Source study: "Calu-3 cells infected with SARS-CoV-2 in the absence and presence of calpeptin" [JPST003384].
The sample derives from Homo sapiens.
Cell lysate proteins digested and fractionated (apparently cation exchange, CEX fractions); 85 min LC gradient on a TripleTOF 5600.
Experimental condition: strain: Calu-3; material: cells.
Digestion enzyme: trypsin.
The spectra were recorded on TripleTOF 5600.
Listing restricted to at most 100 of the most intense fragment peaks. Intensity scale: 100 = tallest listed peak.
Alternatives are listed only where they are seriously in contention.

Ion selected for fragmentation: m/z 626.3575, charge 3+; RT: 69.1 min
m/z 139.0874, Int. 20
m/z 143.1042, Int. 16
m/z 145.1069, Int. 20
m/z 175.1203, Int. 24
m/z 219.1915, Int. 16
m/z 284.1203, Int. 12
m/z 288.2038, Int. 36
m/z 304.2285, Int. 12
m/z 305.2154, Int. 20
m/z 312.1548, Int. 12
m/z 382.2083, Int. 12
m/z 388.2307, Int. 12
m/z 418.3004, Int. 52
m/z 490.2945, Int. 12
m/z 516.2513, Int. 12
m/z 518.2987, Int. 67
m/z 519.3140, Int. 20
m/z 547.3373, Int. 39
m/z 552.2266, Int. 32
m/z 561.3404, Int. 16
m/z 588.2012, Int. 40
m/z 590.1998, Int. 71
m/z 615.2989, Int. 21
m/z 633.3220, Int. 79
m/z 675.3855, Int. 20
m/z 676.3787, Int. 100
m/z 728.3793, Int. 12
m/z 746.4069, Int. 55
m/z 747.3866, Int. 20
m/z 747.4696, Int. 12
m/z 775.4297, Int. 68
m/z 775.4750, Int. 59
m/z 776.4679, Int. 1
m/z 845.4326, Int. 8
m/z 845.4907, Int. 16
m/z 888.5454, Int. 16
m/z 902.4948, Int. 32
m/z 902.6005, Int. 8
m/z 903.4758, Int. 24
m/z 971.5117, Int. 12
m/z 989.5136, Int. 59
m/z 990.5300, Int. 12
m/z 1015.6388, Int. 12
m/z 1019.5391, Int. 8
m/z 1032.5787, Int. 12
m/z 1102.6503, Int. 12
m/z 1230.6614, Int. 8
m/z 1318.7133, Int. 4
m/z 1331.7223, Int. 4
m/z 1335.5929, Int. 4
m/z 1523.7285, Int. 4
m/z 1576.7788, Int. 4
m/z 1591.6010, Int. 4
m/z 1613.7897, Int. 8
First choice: [iTRAQ8plex]-IEEVLSGVLDTELR
Match confidence: very strong
Elemental formula: C75[13C]7H141N20[15N]O28; Theoretical neutral mass: 1876.0460 Da; Precursor mass error: +2.5 ppm; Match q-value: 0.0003; Protein's organism: Homo sapiens; Neutral mass: 1876.051 Da; Residues whose order the peaks leave open: V4-L5, T11-E12
Fragment ions: 175.1203: y1; 288.2038: y2; 305.2154: intact tag; 418.3004: b1; 518.2987: y4; 547.3373: b2; 615.2989: y5-H2O; 633.3220: y5; 676.3787: b3; 728.3793: y6-H2O; 746.4069: y6; 888.5454: b5; 902.4948: y8; 971.5117: y9-H2O; 989.5136: y9; 1032.5787: b7